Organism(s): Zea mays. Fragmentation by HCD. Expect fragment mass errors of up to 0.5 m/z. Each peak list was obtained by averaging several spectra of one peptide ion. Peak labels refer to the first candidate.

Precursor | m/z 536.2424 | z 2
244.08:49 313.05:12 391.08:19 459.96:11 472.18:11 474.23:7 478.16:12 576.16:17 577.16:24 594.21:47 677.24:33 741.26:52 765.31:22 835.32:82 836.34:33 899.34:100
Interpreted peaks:
m/z 244.08: b3
m/z 313.05: b4-H2O
m/z 478.16: b5
m/z 576.16: y5-H2O
m/z 577.16: y5-NH3
m/z 594.21: y5
m/z 741.26: y6
m/z 899.34: y8
Plausible peptides: {"TAASFQDM[+15.9949]GK": "90%"}
PTMs: oxidation on M8
Molecular formula: C44H70N12O17S
Monoisotopic mass: 1070.4703 Da
Matched intensity: 59%